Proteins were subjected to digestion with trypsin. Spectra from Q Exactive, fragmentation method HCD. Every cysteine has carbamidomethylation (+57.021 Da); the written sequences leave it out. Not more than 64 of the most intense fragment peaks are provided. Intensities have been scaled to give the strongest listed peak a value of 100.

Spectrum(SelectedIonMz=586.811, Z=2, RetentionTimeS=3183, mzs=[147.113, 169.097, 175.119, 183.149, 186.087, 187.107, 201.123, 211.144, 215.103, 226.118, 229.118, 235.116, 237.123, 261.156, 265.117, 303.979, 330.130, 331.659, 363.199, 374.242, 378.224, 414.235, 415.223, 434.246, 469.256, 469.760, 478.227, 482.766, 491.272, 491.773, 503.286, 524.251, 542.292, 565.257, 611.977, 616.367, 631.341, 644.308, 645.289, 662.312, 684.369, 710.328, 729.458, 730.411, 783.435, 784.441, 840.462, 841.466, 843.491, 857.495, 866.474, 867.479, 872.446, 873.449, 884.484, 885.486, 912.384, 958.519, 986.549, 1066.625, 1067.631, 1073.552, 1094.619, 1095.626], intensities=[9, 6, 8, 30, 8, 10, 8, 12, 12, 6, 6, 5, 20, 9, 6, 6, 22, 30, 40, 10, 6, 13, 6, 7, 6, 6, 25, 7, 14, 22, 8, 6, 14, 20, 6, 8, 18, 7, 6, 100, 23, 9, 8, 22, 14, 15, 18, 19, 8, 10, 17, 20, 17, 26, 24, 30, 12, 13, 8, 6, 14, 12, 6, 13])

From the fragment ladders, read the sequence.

The neutral mass of the precursor (m/z 586.811, 2+) is 1171.607 Da.

In the y series, reading runs from the C-terminus and begins at water plus a proton (19.018):
y1 147.113: +128.095 = K
y2 261.156: +114.043 = N
y3 374.242: +113.086 = L/I
y5 631.341: +257.099 = a gap that fits A + W, or C(+57.02) + P, or E + Q (order open)
y6 730.411: +99.070 = V
y7 843.491: +113.080 = L/I
y8 958.519: +115.028 = D
y9 1073.552: +115.033 = D
From the end of the y ladder to the whole peptide (MH+): 99.06 = V

b fragments, read from the N-terminus, starting with one proton (1.007):
b2 215.103: +214.096 = a gap that fits D + V (order open)
b3 330.130: +115.027 = D

Together the steps give VDDLV<257.099>LNK, with each open stretch written as its mass. Any L could be I.

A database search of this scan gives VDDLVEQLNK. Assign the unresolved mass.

EQ accounts for the 257.099 gap (calc. 257.101).
Calculated mass 1171.608 Da; observed 1171.607 Da.

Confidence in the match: near certain
Fragment annotation:
  147.113 y1
  187.107 a2
  215.103 b2
  261.156 y2
  330.130 b3
  374.242 y3
  631.341 y5
  730.411 y6
  843.491 y7
  958.519 y8
  1073.552 y9
Further peaks fit a co-eluting peptide: IGRIEDVTPIPSDSTR (3+), giving y1 175.119, y3 363.199, y4 478.227, y5 565.257, y6 662.312, b6 684.369, b7 783.435, y8 872.446, b8 884.484, b10 1094.619